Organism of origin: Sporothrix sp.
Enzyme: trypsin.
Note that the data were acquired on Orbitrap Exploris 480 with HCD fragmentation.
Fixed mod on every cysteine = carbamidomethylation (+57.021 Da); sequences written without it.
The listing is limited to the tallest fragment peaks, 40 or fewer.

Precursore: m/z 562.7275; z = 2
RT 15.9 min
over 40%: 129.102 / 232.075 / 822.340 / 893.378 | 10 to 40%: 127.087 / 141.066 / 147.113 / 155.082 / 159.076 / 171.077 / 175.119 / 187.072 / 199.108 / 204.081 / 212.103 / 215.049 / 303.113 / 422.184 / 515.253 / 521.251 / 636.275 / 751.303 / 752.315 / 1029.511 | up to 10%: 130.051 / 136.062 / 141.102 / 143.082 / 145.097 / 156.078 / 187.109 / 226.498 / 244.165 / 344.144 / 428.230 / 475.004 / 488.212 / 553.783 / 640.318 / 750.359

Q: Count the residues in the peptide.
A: The peptide has 10 residues.

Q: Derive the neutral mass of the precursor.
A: 1123.440 Da, the result of (m/z minus 1.00728) times 2.

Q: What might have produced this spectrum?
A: ACAADDVSCR
Posterior probability: 0.99

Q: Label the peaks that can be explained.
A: 143.08 -> int. AA, 159.08 -> int. AD-CO, 175.12 -> y1, 187.07 -> int. AD, 187.11 -> int. VS, 204.08 -> a2, 232.08 -> b2, 303.11 -> b3, 422.18 -> y3, 521.25 -> y4, 636.28 -> y5, 751.30 -> y6, 822.34 -> y7, 893.38 -> y8

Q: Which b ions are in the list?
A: b2 and b3.